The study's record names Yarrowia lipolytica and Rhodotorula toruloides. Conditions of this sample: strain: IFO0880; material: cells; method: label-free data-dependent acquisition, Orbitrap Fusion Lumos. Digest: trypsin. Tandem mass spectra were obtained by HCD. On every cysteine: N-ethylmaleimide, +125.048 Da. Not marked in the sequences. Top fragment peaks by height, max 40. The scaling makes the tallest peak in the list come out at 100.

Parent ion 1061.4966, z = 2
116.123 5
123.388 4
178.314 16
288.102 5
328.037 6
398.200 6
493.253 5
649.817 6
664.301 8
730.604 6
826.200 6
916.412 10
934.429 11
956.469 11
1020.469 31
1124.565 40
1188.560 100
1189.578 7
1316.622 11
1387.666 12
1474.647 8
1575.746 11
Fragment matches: 664.301 is y(6), 1020.469 is y(10), 1188.560 is y(12) +PA, 1316.622 is y(13) +Q, 1575.746 is y(16) +TSA, 934.429 is b(10), 1387.666 is b(15), 1124.565 is y(12)-CH4SO, 649.817 is y(13)-H2O++, 288.102 is b(3)-H2O, 916.412 is b(10)-H2O
Candidate: MSSLGATSAQPAPSTAGGDLM(+15.99)R (prob. 0.90)
Modified residues: oxidation on M21
Molecular formula: C85H144N26O33S2
Calculated mass: 2120.9831 Da
Matched intensity: 75%
Cleavages seen: 6 of 21